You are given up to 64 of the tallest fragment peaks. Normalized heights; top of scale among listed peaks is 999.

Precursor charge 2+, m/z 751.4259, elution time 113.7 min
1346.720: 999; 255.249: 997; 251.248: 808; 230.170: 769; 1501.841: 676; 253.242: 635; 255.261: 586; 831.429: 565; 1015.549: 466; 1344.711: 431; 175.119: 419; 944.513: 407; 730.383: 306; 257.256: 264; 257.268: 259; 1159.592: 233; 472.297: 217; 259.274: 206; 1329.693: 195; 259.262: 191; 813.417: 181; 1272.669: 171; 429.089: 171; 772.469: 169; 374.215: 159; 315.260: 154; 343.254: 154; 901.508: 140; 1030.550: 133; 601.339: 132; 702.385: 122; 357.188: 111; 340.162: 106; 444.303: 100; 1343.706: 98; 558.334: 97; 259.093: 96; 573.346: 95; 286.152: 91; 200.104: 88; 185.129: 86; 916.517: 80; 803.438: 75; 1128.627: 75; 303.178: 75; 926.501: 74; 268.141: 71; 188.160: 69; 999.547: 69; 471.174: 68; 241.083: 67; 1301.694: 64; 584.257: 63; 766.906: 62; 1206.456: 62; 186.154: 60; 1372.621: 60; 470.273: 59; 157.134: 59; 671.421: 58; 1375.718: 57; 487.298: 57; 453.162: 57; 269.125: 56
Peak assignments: 175.119 = y1+ +R, 303.178 = y2+ +Q, 374.215 = y3+ +A, 487.298 = y4+ +I, 558.334 = y5+ +A, 671.421 = y6+ +L, 772.469 = y7+ +T, 901.508 = y8+ +E, 1030.550 = y9+ +E, 1159.592 = y10+ +E, 343.254 = b1+ +[TMT6plex]-L, 472.297 = b2+ +E, 601.339 = b3+ +E, 730.383 = b4+ +E, 831.429 = b5+ +T, 944.513 = b6+ +L, 1015.549 = b7+ +A, 1128.627 = b8+ +I, 286.152 = y2-NH3+, 357.188 = y3-NH3+, 470.273 = y4-NH3+, 813.417 = b5-H2O+, 926.501 = b6-H2O+, 315.260 = a1+, 444.303 = a2+, 573.346 = a3+, 702.385 = a4+, 803.438 = a5+, 916.517 = a6+, 1501.841 = prec+, 230.170 = whole tag
Potential peptides:
#1 [TMT6plex]-LEEETLAIAQR - 99%
Formula: C62[13C]4H113N16[15N]O22
Calculated mass: 1500.8351 Da
Explained intensity: 47%
Bond coverage: 10 of 10
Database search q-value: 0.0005
Source protein: Enoyl-CoA hydratase domain-containing protein 3, mitochondrial (A0A3Q2DQE2)
Species: Cyprinodon variegatus
Observed mass: 1500.837 Da

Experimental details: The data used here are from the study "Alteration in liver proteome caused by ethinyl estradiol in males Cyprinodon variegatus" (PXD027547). The biological material was derived from Cyprinodon variegatus. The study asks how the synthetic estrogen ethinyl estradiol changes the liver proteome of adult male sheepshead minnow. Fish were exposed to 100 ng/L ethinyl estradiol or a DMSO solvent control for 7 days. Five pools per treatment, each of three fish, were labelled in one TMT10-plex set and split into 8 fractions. Recorded for this sample: run type: fraction series; material: liver; sex: male; TMT mix: 5 ethinyl estradiol 100 ng/L pools and 5 solvent control (DMSO) pools; time: 7 days exposure. The proteins were cleaved with trypsin. Analysis was carried out on LTQ Orbitrap Elite.